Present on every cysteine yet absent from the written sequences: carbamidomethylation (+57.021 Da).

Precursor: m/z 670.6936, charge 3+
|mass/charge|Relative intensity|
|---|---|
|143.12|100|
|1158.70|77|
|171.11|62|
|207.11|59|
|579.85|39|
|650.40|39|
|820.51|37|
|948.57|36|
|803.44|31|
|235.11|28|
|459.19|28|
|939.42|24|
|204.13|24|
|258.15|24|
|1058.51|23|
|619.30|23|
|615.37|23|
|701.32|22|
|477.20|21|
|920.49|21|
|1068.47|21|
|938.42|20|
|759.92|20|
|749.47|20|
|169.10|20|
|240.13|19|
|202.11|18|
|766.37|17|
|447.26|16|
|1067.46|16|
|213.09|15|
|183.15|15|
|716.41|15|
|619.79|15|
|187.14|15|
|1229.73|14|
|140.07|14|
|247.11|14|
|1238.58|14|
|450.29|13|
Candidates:
* AVSFSSSDAPIQAVTVFRK (prob. 99%)
PTMs: none
Elemental formula: C90H144N24O28
Backbone bonds with an ion: 12 of 18
Measured neutral mass: 2009.059 Da
Order not fixed by the main ion series: A1-V2, S7-D8, P10-I11, T15-V16, F17-K19
Explained peaks: [(450.29, "y3"), (650.40, "y5"), (749.47, "y6"), (820.51, "y7"), (948.57, "y8"), (1158.70, "y10"), (579.85, "y10²⁺"), (1229.73, "y11"), (615.37, "y11²⁺"), (716.41, "y13²⁺"), (759.92, "y14²⁺"), (803.44, "y15²⁺"), (920.49, "y17²⁺"), (171.11, "b2"), (258.15, "b3"), (240.13, "b3-H2O"), (143.12, "a2"), (169.10, "int(AP)"), (207.11, "int(SF-CO)"), (235.11, "int(SF)"), (447.26, "int(VTVF)")]

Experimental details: Species sampled: Ectocarpus siliculosus. Cleaved with trypsin. The measurements used Q Exactive HF-X as the mass spectrometer and HCD for fragmentation.